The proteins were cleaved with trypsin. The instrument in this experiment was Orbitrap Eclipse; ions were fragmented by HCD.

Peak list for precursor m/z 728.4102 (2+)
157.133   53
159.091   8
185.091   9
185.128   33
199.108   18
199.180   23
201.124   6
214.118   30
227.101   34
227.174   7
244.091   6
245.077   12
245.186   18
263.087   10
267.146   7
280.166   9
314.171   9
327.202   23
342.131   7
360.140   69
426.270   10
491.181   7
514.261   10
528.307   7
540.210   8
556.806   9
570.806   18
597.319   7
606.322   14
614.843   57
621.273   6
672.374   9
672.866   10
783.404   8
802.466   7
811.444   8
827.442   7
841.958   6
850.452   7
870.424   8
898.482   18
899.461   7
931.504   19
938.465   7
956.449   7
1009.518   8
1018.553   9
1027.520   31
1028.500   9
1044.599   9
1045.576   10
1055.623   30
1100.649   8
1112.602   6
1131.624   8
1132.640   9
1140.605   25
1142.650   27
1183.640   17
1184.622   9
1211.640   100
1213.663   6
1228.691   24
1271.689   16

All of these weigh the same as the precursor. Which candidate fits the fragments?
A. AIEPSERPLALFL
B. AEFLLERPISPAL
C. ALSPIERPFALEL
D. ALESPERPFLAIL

Result: D, ALESPERPFLAIL. The b and y ions that match come to 5 for A, 0 for B, 2 for C and 14 for D.

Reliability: near certain
Explained peaks: 1211.64 (b11), 157.13 (a2), 227.10 (PE internal), 185.13 (b2), 1027.52 (b9), 1055.62 (y9), 1142.65 (y10), 1140.61 (b10), 199.11 (PE-CO internal), 245.19 (y2), 570.81 (b10(2+)), 1183.64 (a11), 1271.69 (y11), 606.32 (b11(2+)), 514.26 (b9(2+)), 185.09 (SP internal), 314.17 (b3), 783.40 (b7), 1009.52 (b9-H2O), 597.32 (b11-H2O(2+)), 227.17 (y2-H2O), 528.31 (y9(2+)), 1112.60 (a10)